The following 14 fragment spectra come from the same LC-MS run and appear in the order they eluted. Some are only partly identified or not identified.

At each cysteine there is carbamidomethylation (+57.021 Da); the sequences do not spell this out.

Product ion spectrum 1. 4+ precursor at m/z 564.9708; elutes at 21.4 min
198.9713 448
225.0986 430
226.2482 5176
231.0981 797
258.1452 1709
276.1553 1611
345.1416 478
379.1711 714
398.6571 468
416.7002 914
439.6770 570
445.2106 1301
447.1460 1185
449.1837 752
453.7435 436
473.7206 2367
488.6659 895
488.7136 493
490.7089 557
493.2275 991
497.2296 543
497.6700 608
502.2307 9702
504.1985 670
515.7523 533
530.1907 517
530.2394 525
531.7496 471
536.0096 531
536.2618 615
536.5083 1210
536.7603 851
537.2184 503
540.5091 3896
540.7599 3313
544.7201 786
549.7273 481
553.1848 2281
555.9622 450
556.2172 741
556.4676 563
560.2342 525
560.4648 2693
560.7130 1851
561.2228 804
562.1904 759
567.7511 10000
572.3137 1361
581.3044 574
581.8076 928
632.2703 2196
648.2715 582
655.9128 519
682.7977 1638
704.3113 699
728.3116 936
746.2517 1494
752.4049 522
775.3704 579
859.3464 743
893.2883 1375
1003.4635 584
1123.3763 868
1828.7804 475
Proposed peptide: SRS[+79.9663]YGDM[+15.9949]TEMGGGGGGGGRDEK
Match confidence: 0.40
Other candidates: S[+79.9663]RSYGDM[+15.9949]TEMGGGGGGGGRDEK (prob. 0.35); SRSY[+79.9663]GDM[+15.9949]TEMGGGGGGGGRDEK (prob. 0.20)
The site of the modification is ambiguous.
Assignments under the best match: {"231.0981": "int TE", "258.1452": "y2-18", "276.1553": "y2", "416.7002": "y9^2", "445.2106": "y10^2", "447.1460": "b7^2", "473.7206": "y11^2", "488.6659": "b8-18^2", "493.2275": "y12-18^2", "497.6700": "b8^2", "502.2307": "y12^2", "553.1848": "b9-18^2", "560.4648": "p-18^4", "560.7130": "p-17^4", "562.1904": "b9^2", "567.7511": "y13^2", "632.2703": "y14^2", "648.2715": "b6-98", "682.7977": "y15^2", "746.2517": "b6", "775.3704": "y8", "893.2883": "b7", "1003.4635": "y12", "1123.3763": "b9"}

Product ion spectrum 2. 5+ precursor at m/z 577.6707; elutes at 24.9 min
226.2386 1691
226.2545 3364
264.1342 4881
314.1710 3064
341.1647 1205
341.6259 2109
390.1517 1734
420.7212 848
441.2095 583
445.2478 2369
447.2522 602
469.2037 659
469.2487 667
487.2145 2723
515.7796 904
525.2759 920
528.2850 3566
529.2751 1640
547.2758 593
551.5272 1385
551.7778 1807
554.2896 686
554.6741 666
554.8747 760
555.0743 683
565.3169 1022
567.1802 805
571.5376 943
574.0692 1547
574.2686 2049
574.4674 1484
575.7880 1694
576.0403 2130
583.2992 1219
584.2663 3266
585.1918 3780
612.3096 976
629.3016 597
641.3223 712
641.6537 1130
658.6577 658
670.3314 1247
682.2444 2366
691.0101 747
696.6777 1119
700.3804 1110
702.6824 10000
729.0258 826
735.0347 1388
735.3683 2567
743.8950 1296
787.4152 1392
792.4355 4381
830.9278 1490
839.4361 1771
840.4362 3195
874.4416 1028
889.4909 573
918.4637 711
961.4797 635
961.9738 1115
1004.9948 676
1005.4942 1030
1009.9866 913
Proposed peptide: SKS[+79.9663]SDPPPSSSSSSSGNVVHHVKPAGER
Match confidence: 0.55
Other candidates: S[+79.9663]KSSDPPPSSSSSSSGNVVHHVKPAGER (prob. 0.30); SKSS[+79.9663]DPPPSSSSSSSGNVVHHVKPAGER (prob. 0.15)
The site of the modification is ambiguous.
Assignments under the best match: {"341.1647": "b7-98^2", "341.6259": "b6^2", "390.1517": "b7^2", "447.2522": "y8^2", "487.2145": "b5-98", "515.7796": "y9^2", "525.2759": "y15^3", "529.2751": "y5", "554.2896": "y16^3", "565.3169": "y10^2", "567.1802": "b5-18", "574.0692": "p-18^5", "574.2686": "p-17^5", "574.4674": "p-17^5 iso1", "583.2992": "y17^3", "584.2663": "b6-98", "585.1918": "b5", "612.3096": "y18^3", "641.3223": "y19^3", "641.6537": "y19^3 iso1", "670.3314": "y20^3", "682.2444": "b6", "700.3804": "y13^2", "702.6824": "y21^3", "735.0347": "y22^3", "735.3683": "y22^3 iso1", "743.8950": "y14^2", "787.4152": "y15^2", "830.9278": "y16^2", "874.4416": "y17^2", "961.4797": "y19^2", "961.9738": "y19^2 iso1", "1004.9948": "y20^2", "1005.4942": "y20^2 iso1"}

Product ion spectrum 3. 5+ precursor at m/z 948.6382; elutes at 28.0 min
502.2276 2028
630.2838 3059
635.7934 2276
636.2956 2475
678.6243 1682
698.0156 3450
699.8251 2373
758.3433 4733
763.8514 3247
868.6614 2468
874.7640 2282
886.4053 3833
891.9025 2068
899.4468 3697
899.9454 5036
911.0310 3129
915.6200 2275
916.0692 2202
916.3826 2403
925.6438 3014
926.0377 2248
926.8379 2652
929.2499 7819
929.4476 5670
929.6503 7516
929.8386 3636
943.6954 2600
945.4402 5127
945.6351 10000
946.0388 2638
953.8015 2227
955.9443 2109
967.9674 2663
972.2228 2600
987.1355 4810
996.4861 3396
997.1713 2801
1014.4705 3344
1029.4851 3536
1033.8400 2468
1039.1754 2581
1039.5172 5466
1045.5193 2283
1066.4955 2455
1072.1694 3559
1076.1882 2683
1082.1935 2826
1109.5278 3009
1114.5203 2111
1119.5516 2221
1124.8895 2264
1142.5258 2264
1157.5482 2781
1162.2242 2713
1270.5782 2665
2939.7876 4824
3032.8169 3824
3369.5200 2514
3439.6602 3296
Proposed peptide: RSEEQQQQQQQQQQQQQQQQRPPPSSTSSSVADNNRPPS[+79.9663]R
Match confidence: 0.20
Other candidates: RSEEQQQQQQQQQQQQQQQQRPPPS[+79.9663]STSSSVADNNRPPSR (prob. 0.15); RSEEQQQQQQQQQQQQQQQQRPPPSS[+79.9663]TSSSVADNNRPPSR (prob. 0.15); RSEEQQQQQQQQQQQQQQQQRPPPSSTS[+79.9663]SSVADNNRPPSR (prob. 0.10)
The site of the modification is ambiguous.
Assignments under the best match: {"502.2276": "b4", "630.2838": "b5", "635.7934": "b10^2", "636.2956": "b10^2 iso1", "699.8251": "b11^2", "758.3433": "b6", "763.8514": "b12^2", "886.4053": "b7", "891.9025": "b14^2", "955.9443": "b15^2", "967.9674": "y19-98^2", "1014.4705": "b8", "1114.5203": "y29^3", "1142.5258": "b9", "1270.5782": "b10"}

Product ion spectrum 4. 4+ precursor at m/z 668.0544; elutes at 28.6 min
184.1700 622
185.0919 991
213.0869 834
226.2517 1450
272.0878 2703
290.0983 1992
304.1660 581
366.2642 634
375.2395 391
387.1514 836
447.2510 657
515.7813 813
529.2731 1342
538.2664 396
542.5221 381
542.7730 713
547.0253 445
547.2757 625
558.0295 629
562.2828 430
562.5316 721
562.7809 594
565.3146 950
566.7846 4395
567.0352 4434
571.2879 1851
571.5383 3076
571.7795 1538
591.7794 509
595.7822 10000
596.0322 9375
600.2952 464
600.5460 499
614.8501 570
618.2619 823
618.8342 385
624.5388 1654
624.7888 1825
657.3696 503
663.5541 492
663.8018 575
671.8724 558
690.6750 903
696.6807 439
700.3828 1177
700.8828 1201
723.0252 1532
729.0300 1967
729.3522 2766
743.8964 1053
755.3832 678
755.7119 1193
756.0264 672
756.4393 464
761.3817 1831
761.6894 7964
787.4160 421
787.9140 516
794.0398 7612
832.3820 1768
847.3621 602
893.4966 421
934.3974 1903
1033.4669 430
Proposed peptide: SSDPPPSSS[+79.9663]SSSSGNVVHHVKPAGER
Match confidence: 0.20
Other candidates: SSDPPPSS[+79.9663]SSSSSGNVVHHVKPAGER (prob. 0.20); SSDPPPS[+79.9663]SSSSSSGNVVHHVKPAGER (prob. 0.20); SSDPPPSSSS[+79.9663]SSSGNVVHHVKPAGER (prob. 0.20)
The site of the modification is ambiguous.
Assignments under the best match: {"272.0878": "b3-18", "290.0983": "b3", "304.1660": "y2", "387.1514": "b4", "447.2510": "y8^2", "515.7813": "y9^2", "529.2731": "y5", "565.3146": "y10^2", "595.7822": "y23^4", "596.0322": "y23^4 iso1", "614.8501": "y11^2", "624.5388": "y24^4", "624.7888": "y24^4 iso1", "657.3696": "y6", "663.5541": "p-18^4", "663.8018": "p-17^4", "671.8724": "y12^2", "700.3828": "y13^2", "700.8828": "y13^2 iso1", "743.8964": "y14^2", "756.4393": "y7", "761.6894": "y22^3", "787.4160": "y15^2", "787.9140": "y15^2 iso1", "794.0398": "y23^3", "893.4966": "y8"}

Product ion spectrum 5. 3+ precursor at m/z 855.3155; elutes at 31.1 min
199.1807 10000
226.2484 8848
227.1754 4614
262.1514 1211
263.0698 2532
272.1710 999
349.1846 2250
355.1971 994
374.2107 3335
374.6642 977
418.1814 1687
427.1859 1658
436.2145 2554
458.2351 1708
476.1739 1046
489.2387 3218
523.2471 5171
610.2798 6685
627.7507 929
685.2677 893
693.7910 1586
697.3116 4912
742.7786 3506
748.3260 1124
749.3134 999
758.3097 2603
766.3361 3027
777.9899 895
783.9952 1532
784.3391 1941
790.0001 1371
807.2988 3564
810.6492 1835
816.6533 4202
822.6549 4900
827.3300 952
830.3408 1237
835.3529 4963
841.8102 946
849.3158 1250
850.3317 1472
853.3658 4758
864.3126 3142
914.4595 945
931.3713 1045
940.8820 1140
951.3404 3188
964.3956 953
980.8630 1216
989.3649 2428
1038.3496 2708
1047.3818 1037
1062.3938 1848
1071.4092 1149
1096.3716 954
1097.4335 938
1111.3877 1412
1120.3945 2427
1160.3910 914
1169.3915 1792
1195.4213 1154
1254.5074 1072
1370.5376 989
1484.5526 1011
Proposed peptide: IIM[+15.9949]DPEKS[+79.9663]EDDDESS[+79.9663]SSSSSSR
Match confidence: 0.85
Other candidates: IIM[+15.9949]DPEKS[+79.9663]EDDDES[+79.9663]SSSSSSSR (prob. 0.10)
The site of the modification is ambiguous.
Modified residues: oxidation on M3, phosphorylation on S8 and phosphorylation on S15 | Error: +2.1 ppm | Intensity explained: 67% | Backbone bonds with an ion: 14 of 21
Assignments under the best match: {"199.1807": "a2", "227.1754": "b2", "262.1514": "y2", "263.0698": "int M[+15.9949]D", "349.1846": "y3", "355.1971": "int PEK", "374.2107": "b3", "427.1859": "y9-98^2", "436.2145": "y4", "476.1739": "y9^2", "489.2387": "b4", "523.2471": "y5", "610.2798": "y6", "627.7507": "b10^2", "685.2677": "b11^2", "693.7910": "b12-98^2", "697.3116": "y7", "742.7786": "b12^2", "758.3097": "b13-98^2", "766.3361": "y8-98", "807.2988": "b13^2", "822.6549": "p-98^3", "841.8102": "b14-18^2", "849.3158": "p-18^3", "853.3658": "y9-98", "864.3126": "y8", "951.3404": "y9", "989.3649": "y18-98^2", "1038.3496": "y18^2", "1097.4335": "y11-98", "1120.3945": "y20-98^2", "1160.3910": "y20-18^2", "1169.3915": "y20^2", "1195.4213": "y11", "1254.5074": "b10", "1484.5526": "b12"}

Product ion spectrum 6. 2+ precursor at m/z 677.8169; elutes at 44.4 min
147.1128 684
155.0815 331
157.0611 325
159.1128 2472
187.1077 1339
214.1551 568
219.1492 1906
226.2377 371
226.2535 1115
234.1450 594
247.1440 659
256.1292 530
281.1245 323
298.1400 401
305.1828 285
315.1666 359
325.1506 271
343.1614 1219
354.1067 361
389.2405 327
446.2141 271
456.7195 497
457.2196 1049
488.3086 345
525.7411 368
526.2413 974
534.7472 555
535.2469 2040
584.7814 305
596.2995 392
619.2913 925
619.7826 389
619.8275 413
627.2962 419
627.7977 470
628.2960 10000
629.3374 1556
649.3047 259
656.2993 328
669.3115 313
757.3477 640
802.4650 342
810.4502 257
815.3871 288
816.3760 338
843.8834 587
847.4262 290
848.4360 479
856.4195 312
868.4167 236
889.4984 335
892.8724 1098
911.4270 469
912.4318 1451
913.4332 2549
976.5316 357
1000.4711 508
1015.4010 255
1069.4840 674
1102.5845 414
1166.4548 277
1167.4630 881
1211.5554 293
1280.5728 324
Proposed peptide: GPGS[+79.9663]SSSGAVVLEK
Match confidence: 0.85
Other candidates: none
Modified residues: phosphorylation on S4 | Error: +1.1 ppm | Intensity explained: 8% | Backbone bonds with an ion: 8 of 13
Assignments: {"147.1128": "y1", "155.0815": "b2", "281.1245": "b4-98", "389.2405": "y3", "488.3086": "y4", "649.3047": "y13^2", "802.4650": "y8", "868.4167": "b11-98", "889.4984": "y9", "976.5316": "y10", "1280.5728": "y13-17"}

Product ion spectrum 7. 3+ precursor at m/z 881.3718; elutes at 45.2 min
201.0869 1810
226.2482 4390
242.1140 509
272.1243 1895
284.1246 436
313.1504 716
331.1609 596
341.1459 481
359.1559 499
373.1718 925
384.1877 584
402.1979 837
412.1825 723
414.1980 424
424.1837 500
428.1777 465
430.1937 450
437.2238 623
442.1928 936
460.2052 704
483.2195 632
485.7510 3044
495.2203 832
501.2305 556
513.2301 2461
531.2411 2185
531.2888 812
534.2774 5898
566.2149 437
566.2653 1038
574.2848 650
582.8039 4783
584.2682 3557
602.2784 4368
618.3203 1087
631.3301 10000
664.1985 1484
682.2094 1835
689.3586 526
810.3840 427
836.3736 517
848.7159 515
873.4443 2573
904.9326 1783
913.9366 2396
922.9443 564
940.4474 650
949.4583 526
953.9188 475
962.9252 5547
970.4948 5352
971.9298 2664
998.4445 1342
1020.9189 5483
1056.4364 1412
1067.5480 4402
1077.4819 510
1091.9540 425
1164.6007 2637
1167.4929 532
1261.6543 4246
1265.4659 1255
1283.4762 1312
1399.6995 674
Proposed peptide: AEATSAAPSSS[+79.9663]S[+79.9663]SSPPPPPSASGPTTR
Match confidence: 0.25
Other candidates: AEATSAAPSSSS[+79.9663]SS[+79.9663]PPPPPSASGPTTR (prob. 0.20); AEATSAAPSSS[+79.9663]SSS[+79.9663]PPPPPSASGPTTR (prob. 0.15); AEATSAAPSSSS[+79.9663]S[+79.9663]SPPPPPSASGPTTR (prob. 0.05)
The site of the modification is ambiguous.
Assignments under the best match: {"201.0869": "b2", "242.1140": "int SGP", "272.1243": "b3", "313.1504": "int ASGP", "331.1609": "int ATSA", "373.1718": "b4", "437.2238": "y9^2", "442.1928": "b5-18", "460.2052": "b5", "485.7510": "y10^2", "513.2301": "b6-18", "531.2411": "b6", "531.2888": "y5", "534.2774": "y11^2", "574.2848": "y12-17^2", "582.8039": "y12^2", "584.2682": "b7-18", "602.2784": "b7", "618.3203": "y6", "631.3301": "y13^2", "689.3586": "y7", "836.3736": "y17-98^2", "848.7159": "p-98^3", "873.4443": "y9", "970.4948": "y10", "971.9298": "y20-98^2", "1020.9189": "y20^2", "1056.4364": "y21^2", "1067.5480": "y11", "1091.9540": "y22^2", "1164.6007": "y12", "1261.6543": "y13", "1283.4762": "b14-98"}

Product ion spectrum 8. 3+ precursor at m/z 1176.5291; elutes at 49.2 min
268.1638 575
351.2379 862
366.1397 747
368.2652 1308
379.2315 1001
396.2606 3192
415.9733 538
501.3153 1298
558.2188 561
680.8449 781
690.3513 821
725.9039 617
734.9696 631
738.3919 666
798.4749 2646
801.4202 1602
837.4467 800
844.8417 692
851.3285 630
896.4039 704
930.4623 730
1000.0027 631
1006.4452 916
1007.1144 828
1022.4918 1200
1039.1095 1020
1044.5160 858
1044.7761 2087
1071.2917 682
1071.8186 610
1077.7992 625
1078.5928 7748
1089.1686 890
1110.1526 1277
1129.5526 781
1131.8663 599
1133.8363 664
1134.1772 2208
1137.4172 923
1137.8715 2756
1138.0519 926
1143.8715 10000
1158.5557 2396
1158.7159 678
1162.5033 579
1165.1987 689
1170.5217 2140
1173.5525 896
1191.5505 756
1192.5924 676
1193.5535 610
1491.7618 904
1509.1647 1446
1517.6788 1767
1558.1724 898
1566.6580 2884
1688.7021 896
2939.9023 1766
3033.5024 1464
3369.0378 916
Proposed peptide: KAPVPQSEPEEVSLSSSSSSSSS[+79.9663]ENEGNEPTRK
Match confidence: 0.20
Other candidates: KAPVPQSEPEEVSLSSSSSSS[+79.9663]SSENEGNEPTRK (prob. 0.15); KAPVPQSEPEEVSLSSSSSS[+79.9663]SSSENEGNEPTRK (prob. 0.15); KAPVPQSEPEEVSLSSSSS[+79.9663]SSSSENEGNEPTRK (prob. 0.15)
The site of the modification is ambiguous.
Assignments under the best match: {"268.1638": "int APV", "368.2652": "a4", "379.2315": "b4-17", "396.2606": "b4", "501.3153": "y4", "680.8449": "b13-18^2", "801.4202": "y7", "837.4467": "b8", "844.8417": "y15^2", "930.4623": "y8", "1044.5160": "y9", "1077.7992": "y30^3", "1110.1526": "y31^3", "1133.8363": "y32^3", "1134.1772": "y32^3 iso1", "1143.8715": "p-98^3", "1170.5217": "p-18^3", "1173.5525": "y10", "1192.5924": "b11", "1193.5535": "b24-98^2", "1491.7618": "b14", "1517.6788": "y29-98^2", "1566.6580": "y29^2"}

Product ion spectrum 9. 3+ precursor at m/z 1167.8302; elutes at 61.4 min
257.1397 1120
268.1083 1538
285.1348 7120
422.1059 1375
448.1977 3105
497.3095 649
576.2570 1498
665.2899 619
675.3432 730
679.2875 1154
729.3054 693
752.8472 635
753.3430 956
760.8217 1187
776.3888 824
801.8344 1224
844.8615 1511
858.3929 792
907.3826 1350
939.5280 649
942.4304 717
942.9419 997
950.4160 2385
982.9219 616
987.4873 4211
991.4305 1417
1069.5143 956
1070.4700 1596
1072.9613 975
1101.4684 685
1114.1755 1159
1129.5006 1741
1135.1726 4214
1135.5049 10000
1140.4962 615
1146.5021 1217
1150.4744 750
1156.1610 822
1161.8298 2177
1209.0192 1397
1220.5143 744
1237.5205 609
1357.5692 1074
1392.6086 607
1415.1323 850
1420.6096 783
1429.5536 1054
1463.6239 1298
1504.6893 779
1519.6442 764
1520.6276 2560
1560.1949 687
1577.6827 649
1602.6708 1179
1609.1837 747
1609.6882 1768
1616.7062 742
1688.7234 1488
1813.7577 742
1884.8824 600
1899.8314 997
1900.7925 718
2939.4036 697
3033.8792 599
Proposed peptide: FHYQSGGSGGGGGAHYPAPNPGM[+15.9949]FS[+79.9663]PNTGGGGGTAAK
Match confidence: 0.90
Other candidates: none
Modified residues: oxidation on M23 and phosphorylation on S25 | Error: +1.7 ppm | Intensity explained: 74% | Backbone bonds with an ion: 11 of 36
Assignments: {"257.1397": "a2", "285.1348": "b2", "448.1977": "b3", "576.2570": "b4", "675.3432": "y9", "679.2875": "b15^2", "752.8472": "y17-98^2", "753.3430": "y17-98^2 iso1", "760.8217": "b16^2", "776.3888": "y10", "801.8344": "y17^2", "844.8615": "b18^2", "858.3929": "y19-98^2", "907.3826": "y19^2", "942.4304": "y21-98^2", "950.4160": "b20^2", "982.9219": "y21-17^2", "987.4873": "y12", "991.4305": "y21^2", "1072.9613": "y22^2", "1135.1726": "p-98^3", "1135.5049": "p-98^3 iso1", "1146.5021": "p-64^3", "1161.8298": "p-18^3", "1209.0192": "b25-98^2", "1220.5143": "b14", "1357.5692": "b15", "1463.6239": "y33^2", "1504.6893": "y17-98", "1520.6276": "b16", "1560.1949": "y35-98^2", "1602.6708": "y17", "1609.1837": "y35^2", "1609.6882": "y35^2 iso1", "1688.7234": "b18", "1813.7577": "y19", "1899.8314": "b20"}

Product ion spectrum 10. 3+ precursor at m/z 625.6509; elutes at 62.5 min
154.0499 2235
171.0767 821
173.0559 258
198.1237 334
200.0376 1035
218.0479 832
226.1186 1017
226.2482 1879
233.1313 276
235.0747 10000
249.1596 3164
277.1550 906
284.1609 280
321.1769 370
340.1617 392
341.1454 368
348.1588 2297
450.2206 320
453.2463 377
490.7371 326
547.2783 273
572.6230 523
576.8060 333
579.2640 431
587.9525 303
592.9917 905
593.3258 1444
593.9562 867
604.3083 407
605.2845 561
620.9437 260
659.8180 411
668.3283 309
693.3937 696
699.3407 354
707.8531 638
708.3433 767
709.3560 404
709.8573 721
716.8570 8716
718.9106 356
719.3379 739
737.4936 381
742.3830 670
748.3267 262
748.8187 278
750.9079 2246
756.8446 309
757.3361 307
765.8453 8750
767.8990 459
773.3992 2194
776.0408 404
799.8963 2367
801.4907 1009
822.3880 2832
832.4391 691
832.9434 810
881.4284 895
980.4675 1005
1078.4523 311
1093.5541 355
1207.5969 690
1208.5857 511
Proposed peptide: LYDGSDS[+79.9663]KKPLLM[+15.9949]AIK
Match confidence: 0.50
Other candidates: LYDGS[+79.9663]DSKKPLLM[+15.9949]AIK (prob. 0.40)
The site of the modification is ambiguous.
Assignments under the best match: {"249.1596": "a2", "277.1550": "b2", "587.9525": "y15^3", "592.9917": "p-98^3", "593.3258": "p-98^3 iso1", "693.3937": "y13-98^2", "699.3407": "b12^2", "737.4936": "y7-64", "742.3830": "y13^2", "750.9079": "y14-98^2", "767.8990": "y14-64^2", "799.8963": "y14^2", "801.4907": "y7", "832.4391": "y15-98^2", "832.9434": "y15-98^2 iso1", "881.4284": "y15^2"}

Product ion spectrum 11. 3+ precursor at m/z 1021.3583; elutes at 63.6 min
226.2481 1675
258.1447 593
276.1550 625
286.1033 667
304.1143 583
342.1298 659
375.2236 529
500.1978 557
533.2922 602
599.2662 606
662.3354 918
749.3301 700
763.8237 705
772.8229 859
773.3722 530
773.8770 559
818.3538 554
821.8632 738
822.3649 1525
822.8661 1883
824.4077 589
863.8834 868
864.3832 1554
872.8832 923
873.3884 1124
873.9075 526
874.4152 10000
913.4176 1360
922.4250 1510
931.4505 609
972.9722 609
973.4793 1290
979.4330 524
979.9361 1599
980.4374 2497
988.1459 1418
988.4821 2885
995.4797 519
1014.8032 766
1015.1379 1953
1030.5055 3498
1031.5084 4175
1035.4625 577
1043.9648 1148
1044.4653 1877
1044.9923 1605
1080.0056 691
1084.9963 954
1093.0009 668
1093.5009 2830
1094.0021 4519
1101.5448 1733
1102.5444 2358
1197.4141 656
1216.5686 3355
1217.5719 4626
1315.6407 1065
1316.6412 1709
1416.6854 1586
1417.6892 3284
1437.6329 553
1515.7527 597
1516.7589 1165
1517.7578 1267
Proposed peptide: GEFS[+79.9663]LHSDDEYEEEEEEEEDM[+15.9949]NM[+15.9949]K
Match confidence: 0.30
Other candidates: GEFSLHS[+79.9663]DDEYEEEEEEEEDM[+15.9949]NM[+15.9949]K (prob. 0.15); GEFSLHSDDEY[+79.9663]EEEEEEEEDM[+15.9949]NM[+15.9949]K (prob. 0.15)
The site of the modification is ambiguous.
Assignments under the best match: {"1197.4141": "b10"}

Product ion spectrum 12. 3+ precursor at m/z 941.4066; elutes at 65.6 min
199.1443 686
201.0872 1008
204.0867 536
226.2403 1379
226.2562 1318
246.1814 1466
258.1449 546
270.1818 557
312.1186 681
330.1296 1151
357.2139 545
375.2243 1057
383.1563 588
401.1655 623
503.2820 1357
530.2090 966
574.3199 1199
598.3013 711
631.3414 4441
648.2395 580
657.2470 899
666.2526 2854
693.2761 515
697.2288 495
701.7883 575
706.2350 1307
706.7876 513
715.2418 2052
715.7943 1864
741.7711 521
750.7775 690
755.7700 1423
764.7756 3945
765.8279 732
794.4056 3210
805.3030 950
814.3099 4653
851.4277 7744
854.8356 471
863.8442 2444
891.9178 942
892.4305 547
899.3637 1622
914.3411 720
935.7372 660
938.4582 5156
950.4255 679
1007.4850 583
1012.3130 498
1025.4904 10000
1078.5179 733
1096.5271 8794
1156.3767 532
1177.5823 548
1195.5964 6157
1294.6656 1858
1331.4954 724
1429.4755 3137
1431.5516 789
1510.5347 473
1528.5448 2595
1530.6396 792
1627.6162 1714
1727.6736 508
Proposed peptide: EAEAES[+79.9663]GGGGSGSGTDVVVASSGYGAQEVK
Match confidence: 0.65
Other candidates: EAEAESGGGGS[+79.9663]GSGTDVVVASSGYGAQEVK (prob. 0.20); EAEAESGGGGSGS[+79.9663]GTDVVVASSGYGAQEVK (prob. 0.10)
The site of the modification is ambiguous.
Protein: (thale cress) hypothetical protein (At5g55670, A0A654GBI9)
Assignments under the best match: {"199.1443": "int VV", "201.0872": "b2", "246.1814": "y2", "258.1449": "int VAS", "270.1818": "int VVA", "312.1186": "b3-18", "330.1296": "b3", "357.2139": "y3-18", "375.2243": "y3", "383.1563": "b4-18", "401.1655": "b4", "503.2820": "y4", "530.2090": "b5", "574.3199": "y5", "598.3013": "y12^2", "631.3414": "y6", "794.4056": "y7", "851.4277": "y8", "914.3411": "b11-98", "935.7372": "p-17^3", "938.4582": "y9", "1007.4850": "y10-18", "1025.4904": "y10", "1078.5179": "y11-18", "1096.5271": "y11", "1156.3767": "b13", "1177.5823": "y12-18", "1195.5964": "y12", "1294.6656": "y13", "1331.4954": "b16-98", "1429.4755": "b16", "1510.5347": "b17-18", "1528.5448": "b17", "1627.6162": "b18"}

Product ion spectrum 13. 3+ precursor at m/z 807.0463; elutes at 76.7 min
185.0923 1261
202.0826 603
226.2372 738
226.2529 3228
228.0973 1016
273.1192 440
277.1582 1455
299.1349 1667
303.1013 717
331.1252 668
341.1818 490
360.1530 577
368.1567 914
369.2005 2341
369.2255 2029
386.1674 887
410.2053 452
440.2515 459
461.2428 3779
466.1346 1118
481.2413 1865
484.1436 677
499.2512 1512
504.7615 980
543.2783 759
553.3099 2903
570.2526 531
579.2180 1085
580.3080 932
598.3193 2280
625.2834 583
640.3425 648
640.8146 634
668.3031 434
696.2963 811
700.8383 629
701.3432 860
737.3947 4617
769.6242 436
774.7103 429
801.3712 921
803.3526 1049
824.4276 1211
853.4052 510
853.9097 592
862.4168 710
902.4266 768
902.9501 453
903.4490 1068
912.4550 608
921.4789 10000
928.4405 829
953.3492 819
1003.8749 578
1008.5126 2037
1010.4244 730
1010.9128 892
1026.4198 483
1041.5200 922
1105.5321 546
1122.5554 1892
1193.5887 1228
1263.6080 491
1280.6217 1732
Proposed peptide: SAS[+79.9663]ASIVSDQLSANSPSPSPSPPR
Match confidence: 0.70
Other candidates: S[+79.9663]ASASIVSDQLSANSPSPSPSPPR (prob. 0.20); SASAS[+79.9663]IVSDQLSANSPSPSPSPPR (prob. 0.10)
The site of the modification is ambiguous.
Assignments under the best match: {"185.0923": "int SP", "202.0826": "int NS", "228.0973": "b3-98", "273.1192": "int SAN", "277.1582": "y5^2", "299.1349": "b4-98", "331.1252": "int SDQ", "360.1530": "int SANS", "369.2005": "y7^2", "369.2255": "y3", "386.1674": "b5-98", "461.2428": "y9^2", "466.1346": "b5-18", "484.1436": "b5", "499.2512": "b6-98", "504.7615": "y10^2", "553.3099": "y5", "579.2180": "b6-18", "598.3193": "b7-98", "640.3425": "y6", "640.8146": "y13^2", "668.3031": "a7", "696.2963": "b7", "737.3947": "y7", "801.3712": "p-17^3", "824.4276": "y8", "853.4052": "y17-18^2", "853.9097": "y17-17^2", "862.4168": "y17^2", "902.9501": "y18-18^2", "921.4789": "y9", "928.4405": "b10-98", "1008.5126": "y10", "1026.4198": "b10", "1041.5200": "b11-98", "1105.5321": "y11-17", "1122.5554": "y11", "1193.5887": "y12", "1263.6080": "y13-17", "1280.6217": "y13"}

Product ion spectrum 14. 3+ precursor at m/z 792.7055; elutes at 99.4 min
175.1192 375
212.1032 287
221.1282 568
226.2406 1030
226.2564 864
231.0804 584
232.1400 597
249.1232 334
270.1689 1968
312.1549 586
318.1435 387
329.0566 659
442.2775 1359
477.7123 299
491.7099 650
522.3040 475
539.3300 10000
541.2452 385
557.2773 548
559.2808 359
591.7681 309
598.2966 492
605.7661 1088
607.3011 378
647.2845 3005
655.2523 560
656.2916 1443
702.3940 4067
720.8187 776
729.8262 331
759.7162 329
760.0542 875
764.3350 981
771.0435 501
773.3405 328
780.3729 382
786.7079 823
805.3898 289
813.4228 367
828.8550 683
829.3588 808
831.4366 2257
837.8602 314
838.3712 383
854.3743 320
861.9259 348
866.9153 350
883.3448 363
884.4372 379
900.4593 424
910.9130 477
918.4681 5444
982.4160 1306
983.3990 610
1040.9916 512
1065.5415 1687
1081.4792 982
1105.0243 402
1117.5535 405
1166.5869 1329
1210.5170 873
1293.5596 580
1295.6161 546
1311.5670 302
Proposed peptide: M[+15.9949]T[+79.9663]PTKPMVVETFSEYPPLGR
Match confidence: 0.98
Other candidates: none
Modified residues: oxidation on M1 and phosphorylation on T2 | Error: +0.2 ppm | Intensity explained: 84% | Backbone bonds with an ion: 14 of 19
Assignments: {"175.1192": "y1", "221.1282": "int TF-28", "231.0804": "b2-98", "232.1400": "y2", "249.1232": "int TF", "270.1689": "y5^2", "329.0566": "b2", "442.2775": "y4", "491.7099": "b8^2", "522.3040": "y5-17", "539.3300": "y5", "541.2452": "b9^2", "557.2773": "b5-98", "605.7661": "b10^2", "607.3011": "b11-98^2", "647.2845": "b11-18^2", "655.2523": "b5", "656.2916": "b11^2", "702.3940": "y6", "720.8187": "b12-18^2", "729.8262": "b12^2", "760.0542": "p-98^3", "764.3350": "b13-18^2", "773.3405": "b13^2", "786.7079": "p-18^3", "813.4228": "y7-18", "828.8550": "b14-18^2", "829.3588": "b14-18^2 iso1", "831.4366": "y7", "837.8602": "b14^2", "883.3448": "b7", "884.4372": "b8-98", "900.4593": "y8-18", "918.4681": "y8", "982.4160": "b8", "1065.5415": "y9", "1081.4792": "b9", "1166.5869": "y10", "1210.5170": "b10", "1293.5596": "b11-18", "1295.6161": "y11", "1311.5670": "b11"}

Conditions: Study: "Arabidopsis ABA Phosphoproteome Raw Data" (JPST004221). Origin (species): Arabidopsis thaliana. The sample: strain: Col-0; genotype: wild type; material: root; treatment: abscisic acid (ABA); dose: 50 µM; time: 0 min; extract: phosphopeptide enrichment (HAMMOC). Protease: trypsin. Which instrument and fragmentation? Q Exactive and HCD.